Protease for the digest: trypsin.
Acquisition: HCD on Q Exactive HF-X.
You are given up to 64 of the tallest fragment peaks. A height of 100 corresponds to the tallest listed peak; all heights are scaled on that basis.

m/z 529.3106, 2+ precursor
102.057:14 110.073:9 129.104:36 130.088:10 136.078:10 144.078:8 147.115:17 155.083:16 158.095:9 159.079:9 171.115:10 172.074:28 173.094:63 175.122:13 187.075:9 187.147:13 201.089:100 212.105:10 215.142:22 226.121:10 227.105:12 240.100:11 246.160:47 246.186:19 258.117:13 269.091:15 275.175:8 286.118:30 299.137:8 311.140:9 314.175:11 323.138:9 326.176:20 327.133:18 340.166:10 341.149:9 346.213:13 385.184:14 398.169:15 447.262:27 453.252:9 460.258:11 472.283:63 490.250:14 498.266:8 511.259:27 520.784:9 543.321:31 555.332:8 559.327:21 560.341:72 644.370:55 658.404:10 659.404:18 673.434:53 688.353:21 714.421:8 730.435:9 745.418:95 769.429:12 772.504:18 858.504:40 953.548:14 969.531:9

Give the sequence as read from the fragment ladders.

From precursor m/z 529.3106 and charge 2+, the neutral mass comes to 1056.607 Da.

Here is the y series, read from the C-terminus and starting from water plus a proton (19.018):
y1 147.115: +128.097 = K
y2 275.175: +128.060 = Q
y3 346.213: +71.038 = A
y4 447.262: +101.049 = T
y5 560.341: +113.079 = L/I
y6 673.434: +113.093 = L/I
y7 772.504: +99.070 = V
Whole peptide (MH+) minus the last y ion: 285.11 = an unresolved gap

b series, reading in from the N-terminus, initial value a proton (1.007):
b2 172.074: +171.067 = a gap that fits G + N (order open)
b3 286.118: +114.044 = N
b4 385.184: +99.066 = V

Partial sequence: [gap 171.067]NVLLTAQK. Each L may be isoleucine.

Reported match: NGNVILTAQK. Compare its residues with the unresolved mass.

Gap 171.067 -> NG (171.064)
The peptide's calculated mass is 1056.593 Da.

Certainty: 0.99
Ion assignments:
| m/z | ion |
|---|---|
| 129.104 | y1-H2O |
| 130.088 | y1-NH3 |
| 144.078 | a2 |
| 147.115 | y1 |
| 172.074 | b2 |
| 269.091 | b3-NH3 |
| 275.175 | y2 |
| 286.118 | b3 |
| 346.213 | y3 |
| 385.184 | b4 |
| 447.262 | y4 |
| 472.283 | y9^2 |
| 543.321 | y5-NH3 |
| 560.341 | y5 |
| 673.434 | y6 |
| 772.504 | y7 |
Likely interfering peptide: AEITTAPEVK, charge 2, m/z 529.80; its peaks: b2 201.089, y2 246.186, b3 314.175, y6 644.370, y7 745.418, y8 858.504